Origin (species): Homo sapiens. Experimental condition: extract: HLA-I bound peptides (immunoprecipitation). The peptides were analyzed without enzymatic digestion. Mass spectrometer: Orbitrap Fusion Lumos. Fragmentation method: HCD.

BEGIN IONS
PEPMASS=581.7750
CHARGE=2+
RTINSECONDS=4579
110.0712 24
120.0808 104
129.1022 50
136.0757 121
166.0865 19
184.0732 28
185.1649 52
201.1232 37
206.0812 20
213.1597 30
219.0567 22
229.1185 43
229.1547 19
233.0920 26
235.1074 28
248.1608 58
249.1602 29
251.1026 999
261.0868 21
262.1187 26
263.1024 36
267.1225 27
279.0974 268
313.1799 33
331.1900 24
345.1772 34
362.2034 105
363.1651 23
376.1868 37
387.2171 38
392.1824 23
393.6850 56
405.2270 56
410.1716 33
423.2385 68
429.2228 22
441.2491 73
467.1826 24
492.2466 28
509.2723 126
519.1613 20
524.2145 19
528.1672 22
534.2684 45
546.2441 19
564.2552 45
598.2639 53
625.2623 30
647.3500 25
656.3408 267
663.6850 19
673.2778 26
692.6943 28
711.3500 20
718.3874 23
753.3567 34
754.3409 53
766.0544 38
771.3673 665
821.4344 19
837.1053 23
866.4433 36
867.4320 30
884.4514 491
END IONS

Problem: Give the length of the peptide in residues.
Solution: Its length is 9 residues.

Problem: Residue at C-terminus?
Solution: Lysine, symbol K.

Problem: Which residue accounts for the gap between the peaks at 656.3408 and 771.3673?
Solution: The distance between the peaks is 115.0265, which fits the residue mass of aspartate (D), 115.0269.

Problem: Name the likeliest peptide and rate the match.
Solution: DYIDFFNTK, probability 99%

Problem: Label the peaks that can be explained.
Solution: 251.1026: a2, 771.3673: y6, 884.4514: y7, 279.0974: b2, 656.3408: y5, 509.2723: y4, 136.0757: imm Y, 362.2034: y3, 120.0808: imm F, 248.1608: y2, 754.3409: y6-17, 129.1022: y1-18, 229.1185: ID internal, 376.1868: IDF internal, 201.1232: ID-28 internal, 263.1024: DF internal, 866.4433: y7-18, 753.3567: y6-18, 345.1772: y3-17, 410.1716: DFF internal, 867.4320: y7-17, 492.2466: y4-17, 235.1074: DF-28 internal, 262.1187: FN internal, 363.1651: FNT internal, 392.1824: b3, 261.0868: b2-18, 524.2145: DFFN internal

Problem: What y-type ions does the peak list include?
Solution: y2, y3, y4, y5, y6 and y7.

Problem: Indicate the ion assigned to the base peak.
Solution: For m/z 251.1026, the assignment is a2: the first 2 residues (DY), charge 1+, minus CO.

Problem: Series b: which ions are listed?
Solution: b2 and b3.